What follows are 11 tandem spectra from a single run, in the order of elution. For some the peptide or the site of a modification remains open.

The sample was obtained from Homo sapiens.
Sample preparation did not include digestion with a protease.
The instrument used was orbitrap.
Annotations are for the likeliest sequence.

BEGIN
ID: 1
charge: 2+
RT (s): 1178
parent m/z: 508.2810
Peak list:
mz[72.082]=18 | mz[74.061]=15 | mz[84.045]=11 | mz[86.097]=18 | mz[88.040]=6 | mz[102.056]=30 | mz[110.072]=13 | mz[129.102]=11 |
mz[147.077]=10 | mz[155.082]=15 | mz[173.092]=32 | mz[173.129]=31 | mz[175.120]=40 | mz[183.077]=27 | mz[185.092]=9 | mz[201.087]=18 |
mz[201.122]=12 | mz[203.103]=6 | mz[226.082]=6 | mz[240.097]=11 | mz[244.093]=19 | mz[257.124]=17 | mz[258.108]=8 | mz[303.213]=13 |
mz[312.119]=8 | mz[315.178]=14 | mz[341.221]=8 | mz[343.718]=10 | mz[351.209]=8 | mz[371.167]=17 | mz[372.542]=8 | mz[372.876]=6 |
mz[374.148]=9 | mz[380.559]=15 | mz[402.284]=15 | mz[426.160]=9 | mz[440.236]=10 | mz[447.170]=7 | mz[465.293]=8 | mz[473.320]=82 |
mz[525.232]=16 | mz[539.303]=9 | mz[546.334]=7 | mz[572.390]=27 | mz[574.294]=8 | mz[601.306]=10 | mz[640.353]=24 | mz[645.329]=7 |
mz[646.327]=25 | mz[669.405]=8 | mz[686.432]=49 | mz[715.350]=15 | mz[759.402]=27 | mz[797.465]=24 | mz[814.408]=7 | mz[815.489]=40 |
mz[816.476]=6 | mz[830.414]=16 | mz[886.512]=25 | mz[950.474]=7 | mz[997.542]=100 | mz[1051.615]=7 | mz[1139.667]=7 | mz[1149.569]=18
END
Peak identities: 175.120 is y1, 815.489 is y8, 886.512 is y9, 201.087 is b2, 258.108 is b3, 669.405 is b7, 797.465 is y8-H2O, 183.077 is b2-H2O, 240.097 is b3-H2O, 102.056 is a1, 173.092 is a2, 84.045 is E-H2O immonium, 86.097 is L/I immonium, 88.040 is D immonium
Peptide: EAGGLKLDGR
Posterior probability: 0.50
Other candidates: none of these (confidence 0.50)

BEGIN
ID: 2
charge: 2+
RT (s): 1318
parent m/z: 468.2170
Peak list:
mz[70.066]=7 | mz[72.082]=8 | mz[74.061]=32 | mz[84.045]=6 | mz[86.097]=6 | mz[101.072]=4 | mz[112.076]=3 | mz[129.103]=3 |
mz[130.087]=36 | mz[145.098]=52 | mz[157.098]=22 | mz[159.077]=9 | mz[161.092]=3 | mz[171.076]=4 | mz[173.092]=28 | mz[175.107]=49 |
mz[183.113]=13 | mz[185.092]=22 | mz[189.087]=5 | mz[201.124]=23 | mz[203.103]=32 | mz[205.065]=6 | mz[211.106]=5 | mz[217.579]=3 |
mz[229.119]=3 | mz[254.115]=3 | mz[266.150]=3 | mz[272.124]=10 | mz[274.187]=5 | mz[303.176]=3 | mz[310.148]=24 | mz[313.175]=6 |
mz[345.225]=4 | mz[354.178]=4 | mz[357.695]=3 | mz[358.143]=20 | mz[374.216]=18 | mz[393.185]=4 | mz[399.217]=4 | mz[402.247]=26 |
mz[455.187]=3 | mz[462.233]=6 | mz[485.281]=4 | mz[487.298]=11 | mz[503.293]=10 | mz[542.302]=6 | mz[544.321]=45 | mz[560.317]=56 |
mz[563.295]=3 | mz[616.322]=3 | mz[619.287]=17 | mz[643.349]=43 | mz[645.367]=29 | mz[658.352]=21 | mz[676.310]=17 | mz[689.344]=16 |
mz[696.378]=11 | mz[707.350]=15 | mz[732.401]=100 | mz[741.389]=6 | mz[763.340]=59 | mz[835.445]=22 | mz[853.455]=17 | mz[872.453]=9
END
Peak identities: no assignments
Peptide: unassigned
Part of the spectrum fits: EVM(ox)GTGAVR (2+, m/z 468.24): 229.119 is b2, 274.187 is y2, 345.225 is y3, 402.247 is y4, 503.293 is y5, 560.317 is y6, 707.350 is y7

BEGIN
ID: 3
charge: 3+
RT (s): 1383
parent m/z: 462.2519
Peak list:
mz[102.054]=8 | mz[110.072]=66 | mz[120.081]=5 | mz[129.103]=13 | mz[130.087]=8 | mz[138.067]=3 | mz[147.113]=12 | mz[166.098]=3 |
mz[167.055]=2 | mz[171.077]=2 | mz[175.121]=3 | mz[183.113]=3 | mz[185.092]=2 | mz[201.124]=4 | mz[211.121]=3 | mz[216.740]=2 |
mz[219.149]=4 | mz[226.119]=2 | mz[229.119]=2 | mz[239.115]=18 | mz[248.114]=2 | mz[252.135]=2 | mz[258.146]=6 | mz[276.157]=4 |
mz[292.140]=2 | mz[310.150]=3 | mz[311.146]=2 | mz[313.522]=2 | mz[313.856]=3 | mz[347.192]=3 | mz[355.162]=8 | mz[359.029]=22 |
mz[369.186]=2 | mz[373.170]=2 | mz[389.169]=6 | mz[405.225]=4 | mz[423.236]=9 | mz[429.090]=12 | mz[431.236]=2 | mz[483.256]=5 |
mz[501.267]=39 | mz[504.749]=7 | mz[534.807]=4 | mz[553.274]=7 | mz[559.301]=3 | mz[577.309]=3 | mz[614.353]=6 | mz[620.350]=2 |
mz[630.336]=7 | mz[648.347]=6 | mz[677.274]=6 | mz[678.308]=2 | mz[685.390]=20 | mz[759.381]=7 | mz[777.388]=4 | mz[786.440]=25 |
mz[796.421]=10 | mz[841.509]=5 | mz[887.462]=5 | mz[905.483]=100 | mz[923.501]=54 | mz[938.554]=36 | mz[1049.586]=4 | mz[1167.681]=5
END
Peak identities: no assignments
Peptide: unassigned
Part of the spectrum fits: HTALPGAEK (2+, m/z 462.25): 147.113 is y1, 239.115 is b2, 276.157 is y2, 310.150 is b3, 347.192 is y3, 423.236 is b4, 501.267 is y5, 577.309 is b6, 614.353 is y6, 648.347 is b7, 685.390 is y7, 777.388 is b8, 786.440 is y8

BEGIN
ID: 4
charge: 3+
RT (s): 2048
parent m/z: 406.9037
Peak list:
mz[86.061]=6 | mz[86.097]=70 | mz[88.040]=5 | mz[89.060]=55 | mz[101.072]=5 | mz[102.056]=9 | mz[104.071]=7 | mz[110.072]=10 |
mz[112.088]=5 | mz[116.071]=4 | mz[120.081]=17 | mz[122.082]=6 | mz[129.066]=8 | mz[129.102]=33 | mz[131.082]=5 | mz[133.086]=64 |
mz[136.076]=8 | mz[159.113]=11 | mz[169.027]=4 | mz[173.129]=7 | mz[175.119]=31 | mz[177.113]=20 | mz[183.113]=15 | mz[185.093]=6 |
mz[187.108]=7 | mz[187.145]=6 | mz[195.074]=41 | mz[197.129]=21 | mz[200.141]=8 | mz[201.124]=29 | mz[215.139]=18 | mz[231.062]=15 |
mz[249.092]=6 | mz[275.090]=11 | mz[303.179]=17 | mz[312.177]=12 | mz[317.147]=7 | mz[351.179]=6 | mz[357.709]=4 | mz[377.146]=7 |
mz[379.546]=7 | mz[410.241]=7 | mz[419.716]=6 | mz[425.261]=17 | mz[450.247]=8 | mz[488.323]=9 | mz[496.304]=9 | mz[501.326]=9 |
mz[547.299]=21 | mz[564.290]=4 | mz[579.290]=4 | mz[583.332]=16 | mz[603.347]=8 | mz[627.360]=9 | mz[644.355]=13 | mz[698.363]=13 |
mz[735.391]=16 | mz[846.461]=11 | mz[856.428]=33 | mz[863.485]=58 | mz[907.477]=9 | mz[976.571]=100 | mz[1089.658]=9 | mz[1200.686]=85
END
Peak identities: no assignments
Peptide: unassigned

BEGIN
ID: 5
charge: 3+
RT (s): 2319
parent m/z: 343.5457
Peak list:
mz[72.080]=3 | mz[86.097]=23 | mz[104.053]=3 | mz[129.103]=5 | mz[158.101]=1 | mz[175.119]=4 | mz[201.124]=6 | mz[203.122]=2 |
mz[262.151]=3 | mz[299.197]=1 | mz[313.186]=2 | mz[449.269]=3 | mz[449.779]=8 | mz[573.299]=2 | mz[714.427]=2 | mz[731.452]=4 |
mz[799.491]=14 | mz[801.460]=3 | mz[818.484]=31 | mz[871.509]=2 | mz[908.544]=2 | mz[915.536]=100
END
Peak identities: 175.119 is y1, 731.452 is y6, 818.484 is y7, 915.536 is y8, 714.427 is y6-NH3, 801.460 is y7-NH3, 449.269 is y8-H2O²⁺, 72.080 is V immonium, 86.097 is L/I immonium
Peptide: IPSSVRITR
Posterior probability: 0.85
Other candidates: none of these (confidence 0.15)

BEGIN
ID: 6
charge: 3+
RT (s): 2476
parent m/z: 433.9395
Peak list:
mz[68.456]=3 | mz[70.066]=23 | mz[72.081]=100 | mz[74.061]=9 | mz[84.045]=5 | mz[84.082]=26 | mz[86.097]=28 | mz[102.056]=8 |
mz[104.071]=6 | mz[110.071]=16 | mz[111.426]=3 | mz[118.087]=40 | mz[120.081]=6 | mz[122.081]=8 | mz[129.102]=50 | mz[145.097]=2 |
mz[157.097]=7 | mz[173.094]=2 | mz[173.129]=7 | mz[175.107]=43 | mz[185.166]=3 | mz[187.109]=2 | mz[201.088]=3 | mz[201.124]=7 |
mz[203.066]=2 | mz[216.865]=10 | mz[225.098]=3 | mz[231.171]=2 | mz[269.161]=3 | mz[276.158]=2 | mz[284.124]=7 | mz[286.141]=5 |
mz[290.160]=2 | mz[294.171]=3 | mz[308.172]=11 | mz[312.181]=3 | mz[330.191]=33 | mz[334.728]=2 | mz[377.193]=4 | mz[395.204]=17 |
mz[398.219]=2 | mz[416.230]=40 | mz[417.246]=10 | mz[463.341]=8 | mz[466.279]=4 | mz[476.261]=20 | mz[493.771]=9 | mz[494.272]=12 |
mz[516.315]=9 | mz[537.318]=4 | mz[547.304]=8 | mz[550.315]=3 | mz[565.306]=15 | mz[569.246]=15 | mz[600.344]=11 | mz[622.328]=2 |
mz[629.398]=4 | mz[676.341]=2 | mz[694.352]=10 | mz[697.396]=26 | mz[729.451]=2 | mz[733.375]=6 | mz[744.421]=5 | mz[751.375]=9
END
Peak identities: 417.246 is y3, 516.315 is y4, 629.398 is y5, 744.421 is y6, 72.081 is V immonium, 84.045 is E-H2O immonium, 84.082 is K-NH3 immonium, 86.097 is L/I immonium, 102.056 is E immonium
Peptide: KVISKDLVIER
Posterior probability: 0.45
Other candidates: none of these (confidence 0.55)

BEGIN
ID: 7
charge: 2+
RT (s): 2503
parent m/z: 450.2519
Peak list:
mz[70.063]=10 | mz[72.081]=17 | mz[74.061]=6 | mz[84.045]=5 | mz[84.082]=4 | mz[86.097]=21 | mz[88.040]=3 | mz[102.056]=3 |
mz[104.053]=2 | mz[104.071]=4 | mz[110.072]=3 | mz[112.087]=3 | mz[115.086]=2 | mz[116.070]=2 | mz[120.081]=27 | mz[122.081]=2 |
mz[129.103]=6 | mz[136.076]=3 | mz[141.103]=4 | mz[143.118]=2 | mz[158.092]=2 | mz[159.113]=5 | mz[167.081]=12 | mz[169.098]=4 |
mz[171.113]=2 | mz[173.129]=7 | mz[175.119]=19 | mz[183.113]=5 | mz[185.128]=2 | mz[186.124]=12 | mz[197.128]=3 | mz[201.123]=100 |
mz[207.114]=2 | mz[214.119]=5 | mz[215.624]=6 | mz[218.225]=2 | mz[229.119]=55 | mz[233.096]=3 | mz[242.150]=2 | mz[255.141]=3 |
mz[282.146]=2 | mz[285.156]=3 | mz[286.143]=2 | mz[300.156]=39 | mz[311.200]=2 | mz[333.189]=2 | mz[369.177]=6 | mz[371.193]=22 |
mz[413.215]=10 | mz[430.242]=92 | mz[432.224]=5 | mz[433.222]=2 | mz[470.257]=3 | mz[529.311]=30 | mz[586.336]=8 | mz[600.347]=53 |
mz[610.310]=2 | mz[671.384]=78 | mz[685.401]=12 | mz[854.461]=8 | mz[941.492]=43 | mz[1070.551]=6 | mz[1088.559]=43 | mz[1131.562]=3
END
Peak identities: 175.119 is y1, 333.189 is y3, 430.242 is y4, 215.624 is y4²⁺, 529.311 is y5, 600.347 is y6, 671.384 is y7, 229.119 is b2, 300.156 is b3, 371.193 is b4, 470.257 is b5, 158.092 is y1-NH3, 413.215 is y4-NH3, 207.114 is y4-NH3²⁺, 282.146 is b3-H2O, 88.040 is a1, 201.123 is a2, 141.103 is int(PA-CO), 143.118 is int(AV-CO), 169.098 is int(PA), 171.113 is int(AV), 185.128 is int(LA), 197.128 is int(VP), 242.150 is int(AAV), 70.063 is P immonium, 72.081 is V immonium, 86.097 is L/I immonium, 112.087 is R-NH3 immonium
Peptide: DLAAVPASR
Posterior probability: 0.95

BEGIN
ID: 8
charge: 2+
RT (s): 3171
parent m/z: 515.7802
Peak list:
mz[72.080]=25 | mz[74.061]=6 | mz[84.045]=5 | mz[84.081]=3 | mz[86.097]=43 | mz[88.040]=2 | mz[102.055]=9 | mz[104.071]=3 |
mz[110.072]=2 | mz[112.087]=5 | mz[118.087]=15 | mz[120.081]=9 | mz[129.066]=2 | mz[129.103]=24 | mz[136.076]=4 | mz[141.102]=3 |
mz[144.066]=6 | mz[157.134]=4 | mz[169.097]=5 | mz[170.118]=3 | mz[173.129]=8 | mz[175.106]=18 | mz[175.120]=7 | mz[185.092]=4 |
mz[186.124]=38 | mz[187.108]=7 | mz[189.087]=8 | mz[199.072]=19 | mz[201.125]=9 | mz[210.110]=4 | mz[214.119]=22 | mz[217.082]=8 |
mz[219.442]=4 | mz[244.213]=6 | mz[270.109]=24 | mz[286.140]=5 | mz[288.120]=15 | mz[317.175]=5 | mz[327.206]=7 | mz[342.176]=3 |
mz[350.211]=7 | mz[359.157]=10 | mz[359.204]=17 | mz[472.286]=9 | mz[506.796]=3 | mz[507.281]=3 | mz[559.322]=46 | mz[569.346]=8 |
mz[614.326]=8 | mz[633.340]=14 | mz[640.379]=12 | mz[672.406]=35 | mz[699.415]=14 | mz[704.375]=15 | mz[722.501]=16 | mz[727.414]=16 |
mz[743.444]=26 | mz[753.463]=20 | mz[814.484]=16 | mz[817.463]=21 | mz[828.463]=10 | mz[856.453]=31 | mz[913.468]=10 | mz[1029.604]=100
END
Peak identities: no assignments
Peptide: none found

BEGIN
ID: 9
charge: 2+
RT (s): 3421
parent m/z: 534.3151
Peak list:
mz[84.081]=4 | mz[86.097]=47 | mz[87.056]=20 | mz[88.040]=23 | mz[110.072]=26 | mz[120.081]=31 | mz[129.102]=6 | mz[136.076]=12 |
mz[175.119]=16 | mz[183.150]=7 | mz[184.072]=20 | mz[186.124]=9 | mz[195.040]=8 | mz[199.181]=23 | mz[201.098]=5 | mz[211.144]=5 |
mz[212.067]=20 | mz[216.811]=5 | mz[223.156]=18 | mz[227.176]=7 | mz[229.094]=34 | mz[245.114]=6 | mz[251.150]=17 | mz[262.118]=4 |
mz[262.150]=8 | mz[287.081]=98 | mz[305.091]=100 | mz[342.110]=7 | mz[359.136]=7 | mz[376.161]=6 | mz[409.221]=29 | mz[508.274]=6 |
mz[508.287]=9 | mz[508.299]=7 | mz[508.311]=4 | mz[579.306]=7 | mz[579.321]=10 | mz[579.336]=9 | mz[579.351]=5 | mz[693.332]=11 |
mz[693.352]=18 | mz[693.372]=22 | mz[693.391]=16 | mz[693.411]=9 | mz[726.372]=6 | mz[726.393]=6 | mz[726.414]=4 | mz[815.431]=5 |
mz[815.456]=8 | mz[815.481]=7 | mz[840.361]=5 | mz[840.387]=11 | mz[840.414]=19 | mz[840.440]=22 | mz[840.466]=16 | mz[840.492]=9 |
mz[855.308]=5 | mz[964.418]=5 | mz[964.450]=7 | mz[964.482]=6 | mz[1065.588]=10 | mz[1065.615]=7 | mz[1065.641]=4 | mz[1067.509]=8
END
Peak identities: no assignments
Peptide: no confident match
Part of the spectrum fits: NNFNAVFSR (2+, m/z 534.76): 175.119 is y1, 229.094 is b2, 262.150 is y2, 376.161 is b3, 409.221 is y3, 508.287 is y4, 579.321 is y5, 693.372 is y6, 840.440 is y7

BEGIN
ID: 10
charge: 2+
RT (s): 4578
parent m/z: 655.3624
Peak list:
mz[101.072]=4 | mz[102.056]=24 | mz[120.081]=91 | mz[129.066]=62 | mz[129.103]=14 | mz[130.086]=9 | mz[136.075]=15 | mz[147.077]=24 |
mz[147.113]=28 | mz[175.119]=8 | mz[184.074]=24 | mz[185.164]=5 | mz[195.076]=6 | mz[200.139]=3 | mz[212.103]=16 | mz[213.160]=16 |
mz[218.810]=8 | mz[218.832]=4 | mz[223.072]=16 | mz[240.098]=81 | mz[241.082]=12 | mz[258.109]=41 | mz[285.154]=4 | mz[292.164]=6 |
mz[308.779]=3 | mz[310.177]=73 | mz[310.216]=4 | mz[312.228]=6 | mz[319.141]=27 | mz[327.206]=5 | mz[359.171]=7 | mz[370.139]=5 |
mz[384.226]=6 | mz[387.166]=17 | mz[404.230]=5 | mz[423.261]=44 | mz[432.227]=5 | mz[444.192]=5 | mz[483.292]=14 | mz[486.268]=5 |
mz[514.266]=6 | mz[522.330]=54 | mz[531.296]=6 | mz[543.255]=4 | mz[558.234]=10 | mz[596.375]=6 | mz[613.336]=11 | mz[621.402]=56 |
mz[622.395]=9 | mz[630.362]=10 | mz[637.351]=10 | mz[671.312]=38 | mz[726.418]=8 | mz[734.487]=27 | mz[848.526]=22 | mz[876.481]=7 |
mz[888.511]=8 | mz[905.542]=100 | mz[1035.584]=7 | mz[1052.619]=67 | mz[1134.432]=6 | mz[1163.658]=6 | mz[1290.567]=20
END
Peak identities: no assignments
Peptide: unassigned

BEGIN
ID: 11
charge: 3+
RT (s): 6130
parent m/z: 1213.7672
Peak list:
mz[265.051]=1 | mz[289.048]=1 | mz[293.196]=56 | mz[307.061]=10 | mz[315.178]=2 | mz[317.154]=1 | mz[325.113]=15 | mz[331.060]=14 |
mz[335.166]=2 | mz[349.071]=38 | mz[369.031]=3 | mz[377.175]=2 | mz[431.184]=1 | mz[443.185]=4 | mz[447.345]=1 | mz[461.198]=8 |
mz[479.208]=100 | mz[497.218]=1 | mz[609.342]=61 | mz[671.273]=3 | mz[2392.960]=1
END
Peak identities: no assignments
Peptide: not identified